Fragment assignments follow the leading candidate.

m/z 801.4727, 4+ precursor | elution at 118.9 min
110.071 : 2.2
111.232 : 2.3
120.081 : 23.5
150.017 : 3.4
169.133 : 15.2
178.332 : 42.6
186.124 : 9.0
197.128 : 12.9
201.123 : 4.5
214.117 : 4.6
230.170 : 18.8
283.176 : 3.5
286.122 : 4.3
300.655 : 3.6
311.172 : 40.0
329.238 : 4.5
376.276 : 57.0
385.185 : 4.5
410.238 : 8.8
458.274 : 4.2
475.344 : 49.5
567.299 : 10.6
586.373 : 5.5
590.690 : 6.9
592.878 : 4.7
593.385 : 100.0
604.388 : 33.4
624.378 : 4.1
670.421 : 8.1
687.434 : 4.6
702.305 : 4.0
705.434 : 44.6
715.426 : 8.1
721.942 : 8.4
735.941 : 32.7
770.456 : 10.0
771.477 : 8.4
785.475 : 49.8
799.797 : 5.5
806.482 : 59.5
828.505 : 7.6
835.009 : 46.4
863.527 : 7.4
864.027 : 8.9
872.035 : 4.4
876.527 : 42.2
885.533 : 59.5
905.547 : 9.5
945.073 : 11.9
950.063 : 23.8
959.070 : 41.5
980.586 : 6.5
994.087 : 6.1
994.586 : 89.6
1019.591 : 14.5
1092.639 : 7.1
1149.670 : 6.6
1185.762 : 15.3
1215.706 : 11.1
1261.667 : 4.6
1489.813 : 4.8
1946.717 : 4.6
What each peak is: {"y1 +K[TMT6plex]": 376.276, "y2 +V": 475.344, "y3 +E": 604.388, "y4 +T": 705.434, "y5 +T": 806.482, "y6 +V": 905.547, "y7 +N": 1019.591, "y9 +PV": 1215.706, "b1 +[TMT6plex]-V": 329.238, "b5": 715.426, "b6 +L": 828.505, "b7 +K[TMT6plex]": 1185.762, "b7 2+": 593.385, "b9 2+ +PG": 670.421, "b10 2+ +M": 735.941, "b11 2+ +V": 785.475, "b12 2+ +V": 835.009, "b13 2+ +T": 885.533, "b14 2+ +F": 959.070, "b15 2+ +A": 994.586, "b17 2+ +PV": 1092.639, "b18 2+ +N": 1149.670, "y3-H2O": 586.373, "b13-H2O 2+": 876.527, "b14-H2O 2+": 950.063, "int PV-CO": 169.133, "int VN-CO": 186.124, "int PV": 197.128, "int VT": 201.123, "int VN": 214.117, "int PGM": 286.122, "int PVN": 311.172, "int PVNV": 410.238, "F immonium": 120.081, "tag ion": 230.170}
Peptide matches:
- [TMT6plex]-VETGVLK[TMT6plex]PGMVVTFAPVNVTTEVK[TMT6plex], probability 99%
Chemical formula: C138[13C]12H251N30[15N]3O40S | Share of listed intensity explained: 83% | Backbone bonds with an ion: 18 of 23

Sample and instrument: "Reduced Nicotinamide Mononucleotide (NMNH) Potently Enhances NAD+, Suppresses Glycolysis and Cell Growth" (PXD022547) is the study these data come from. The specimen is from Homo sapiens. Protein cleavage by trypsin. Spectra were recorded on Orbitrap Fusion Lumos using HCD fragmentation.